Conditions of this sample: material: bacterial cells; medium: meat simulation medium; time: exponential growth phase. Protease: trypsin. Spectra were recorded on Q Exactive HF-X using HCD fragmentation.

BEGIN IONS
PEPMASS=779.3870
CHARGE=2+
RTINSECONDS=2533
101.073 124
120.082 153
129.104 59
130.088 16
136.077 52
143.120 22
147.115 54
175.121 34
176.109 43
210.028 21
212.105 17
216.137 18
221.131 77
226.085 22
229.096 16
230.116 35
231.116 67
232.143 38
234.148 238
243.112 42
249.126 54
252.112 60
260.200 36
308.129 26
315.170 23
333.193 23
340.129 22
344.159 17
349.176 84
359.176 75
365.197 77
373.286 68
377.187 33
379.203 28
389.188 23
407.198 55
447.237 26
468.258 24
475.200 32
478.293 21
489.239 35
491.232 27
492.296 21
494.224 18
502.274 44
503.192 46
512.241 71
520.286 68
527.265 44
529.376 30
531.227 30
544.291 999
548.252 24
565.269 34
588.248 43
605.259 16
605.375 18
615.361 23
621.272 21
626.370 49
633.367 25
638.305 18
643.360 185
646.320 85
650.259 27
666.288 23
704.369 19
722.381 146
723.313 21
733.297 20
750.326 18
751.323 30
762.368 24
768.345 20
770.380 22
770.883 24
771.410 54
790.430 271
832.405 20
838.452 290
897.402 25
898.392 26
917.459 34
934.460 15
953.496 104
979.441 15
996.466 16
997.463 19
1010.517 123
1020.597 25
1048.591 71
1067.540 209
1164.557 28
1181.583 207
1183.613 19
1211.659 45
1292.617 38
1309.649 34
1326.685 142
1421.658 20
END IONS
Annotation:
| m/z | ion |
|---|---|
| 175.121 | y1 |
| 232.143 | y2 |
| 333.193 | y3 |
| 447.237 | y4 |
| 544.291 | y5 |
| 643.360 | y6 |
| 790.430 | y7 |
| 953.496 | y8 |
| 1010.517 | y9 |
| 1067.540 | y10 |
| 1181.583 | y11 |
| 1309.649 | y12 |
| 249.126 | b2 |
| 377.187 | b3 |
| 491.232 | b4 |
| 548.252 | b5 |
| 768.345 | b7 |
| 527.265 | y5-NH3 |
| 1164.557 | y11-NH3 |
| 1292.617 | y12-NH3 |
| 646.320 | y12-H2O++ |
| 231.116 | b2-H2O |
| 359.176 | b3-H2O |
| 531.227 | b5-NH3 |
| 588.248 | b6-NH3 |
| 750.326 | b7-H2O |
| 897.402 | b8-H2O |
| 898.392 | b8-NH3 |
| 996.466 | b9-H2O |
| 997.463 | b9-NH3 |
| 221.131 | a2 |
| 770.380 | precursor-H2O++ |
| 212.105 | int PN |
| 229.096 | int NGG |
| 230.116 | int TQ |
| 243.112 | int QN |
| 344.159 | int TQN |
| 101.073 | imm(Q) |
| 120.082 | imm(F) |
| 136.077 | imm(Y) |
| 770.883 | precursor-H2O++ 13C |
Sequences that fit:
1) FTQNGGYFVPNTGR 99%
Modifications: none; Calculated mass: 1556.7372 Da; Precursor mass error: +14.3 ppm; Matched intensity: 57%; Bond coverage: 12 of 13; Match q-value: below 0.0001; Precursor neutral mass: 1556.759 Da